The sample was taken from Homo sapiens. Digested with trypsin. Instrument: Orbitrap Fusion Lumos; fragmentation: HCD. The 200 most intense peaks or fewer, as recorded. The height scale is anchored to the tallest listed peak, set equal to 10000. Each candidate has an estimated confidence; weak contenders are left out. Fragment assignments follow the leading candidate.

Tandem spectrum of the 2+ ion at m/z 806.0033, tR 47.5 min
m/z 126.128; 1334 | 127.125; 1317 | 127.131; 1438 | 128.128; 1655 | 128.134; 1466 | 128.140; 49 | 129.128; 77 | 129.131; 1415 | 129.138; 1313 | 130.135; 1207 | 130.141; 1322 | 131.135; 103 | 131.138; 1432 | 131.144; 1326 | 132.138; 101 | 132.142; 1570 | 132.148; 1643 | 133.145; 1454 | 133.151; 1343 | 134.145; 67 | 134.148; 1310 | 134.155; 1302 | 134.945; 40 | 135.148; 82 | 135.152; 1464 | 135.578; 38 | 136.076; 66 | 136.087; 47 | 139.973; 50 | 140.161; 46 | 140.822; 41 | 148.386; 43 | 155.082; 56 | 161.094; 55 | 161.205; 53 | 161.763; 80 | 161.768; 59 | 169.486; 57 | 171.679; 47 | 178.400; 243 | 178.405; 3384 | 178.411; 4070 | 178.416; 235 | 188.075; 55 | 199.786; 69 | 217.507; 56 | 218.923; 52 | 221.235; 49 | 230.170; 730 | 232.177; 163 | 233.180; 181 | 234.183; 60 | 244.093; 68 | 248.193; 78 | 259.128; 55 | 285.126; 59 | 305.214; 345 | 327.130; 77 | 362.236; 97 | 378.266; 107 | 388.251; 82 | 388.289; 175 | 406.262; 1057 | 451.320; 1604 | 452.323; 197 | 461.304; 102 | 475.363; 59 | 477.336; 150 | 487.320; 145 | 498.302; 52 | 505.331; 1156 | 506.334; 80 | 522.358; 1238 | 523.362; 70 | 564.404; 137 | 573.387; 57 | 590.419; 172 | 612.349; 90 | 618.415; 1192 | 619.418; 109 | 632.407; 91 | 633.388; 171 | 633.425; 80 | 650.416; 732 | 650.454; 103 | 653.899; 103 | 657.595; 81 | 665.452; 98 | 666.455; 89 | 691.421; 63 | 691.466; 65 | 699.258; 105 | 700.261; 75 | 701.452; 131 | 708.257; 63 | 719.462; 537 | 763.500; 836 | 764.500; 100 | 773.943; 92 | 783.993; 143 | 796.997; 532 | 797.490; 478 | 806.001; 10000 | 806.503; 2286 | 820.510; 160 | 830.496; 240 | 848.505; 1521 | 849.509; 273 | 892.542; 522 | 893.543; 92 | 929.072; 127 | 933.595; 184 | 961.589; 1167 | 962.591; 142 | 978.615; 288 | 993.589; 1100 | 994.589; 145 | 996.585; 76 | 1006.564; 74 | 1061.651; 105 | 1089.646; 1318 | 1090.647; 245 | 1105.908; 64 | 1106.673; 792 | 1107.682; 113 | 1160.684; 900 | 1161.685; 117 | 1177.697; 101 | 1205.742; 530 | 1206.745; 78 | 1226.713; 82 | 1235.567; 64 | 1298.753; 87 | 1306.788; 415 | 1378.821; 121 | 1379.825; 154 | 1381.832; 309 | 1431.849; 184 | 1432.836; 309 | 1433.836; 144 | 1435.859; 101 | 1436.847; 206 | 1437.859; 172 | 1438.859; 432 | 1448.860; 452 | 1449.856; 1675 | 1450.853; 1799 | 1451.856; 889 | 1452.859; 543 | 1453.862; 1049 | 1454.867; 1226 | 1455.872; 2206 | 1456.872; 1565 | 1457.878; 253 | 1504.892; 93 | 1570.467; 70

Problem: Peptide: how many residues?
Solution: Length: 9 residues.

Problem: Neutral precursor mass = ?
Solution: 1609.992 Da, found by subtracting 1.00728 from the m/z and multiplying the difference by 2.

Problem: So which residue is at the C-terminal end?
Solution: Lysine [K].

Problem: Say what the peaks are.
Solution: 451.32 = y1 +K(tmtpro); 522.36 = y2 +A; 650.42 = y3 +Q; 763.50 = y4 +L; 892.54 = y5 +E; 993.59 = y6 +T; 1106.67 = y7 +L; 1205.74 = y8 +V; 406.26 = b1 +(tmtpro)-T; 505.33 = b2 +V; 618.42 = b3 +L; 719.46 = b4 +T; 848.51 = b5 +E; 961.59 = b6 +L; 1089.65 = b7 +Q; 1160.68 = b8 +A; 632.41 = y3-H2O; 633.39 = y3-NH3; 487.32 = b2-H2O; 701.45 = b4-H2O; 830.50 = b5-H2O; 378.27 = a1; 477.34 = a2; 590.42 = a3; 691.47 = a4; 820.51 = a5; 933.60 = a6; 1061.65 = a7; 797.00 = precursor-H2O++; 806.00 = precursor++; 305.21 = intact tag; 126.13 = tag reporter; 127.13 = tag reporter; 127.13 = tag reporter; 128.13 = tag reporter; 128.13 = tag reporter; 128.14 = tag reporter; 129.13 = tag reporter; 129.13 = tag reporter; 129.14 = tag reporter; 130.14 = tag reporter; 130.14 = tag reporter; 131.14 = tag reporter; 131.14 = tag reporter; 131.14 = tag reporter; 132.14 = tag reporter; 132.14 = tag reporter; 132.15 = tag reporter; 133.15 = tag reporter; 133.15 = tag reporter; 134.15 = tag reporter; 134.15 = tag reporter; 134.16 = tag reporter; 135.15 = tag reporter; 135.15 = tag reporter; 452.32 = y1 iso1; 506.33 = b2 iso1; 523.36 = y2 iso1; 619.42 = b3 iso1; 764.50 = y4 iso1; 806.50 = precursor++ iso1; 849.51 = b5 iso1; 893.54 = y5 iso1; 962.59 = b6 iso1; 994.59 = y6 iso1; 1090.65 = b7 iso1; 1107.68 = y7 iso1; 1161.69 = b8 iso1; 1206.75 = y8 iso1

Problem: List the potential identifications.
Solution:
- (tmtpro)-TVLTELQAK(tmtpro) (confidence 0.99)

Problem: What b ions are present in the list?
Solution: b1, b2, b3, b4, b5, b6, b7 and b8.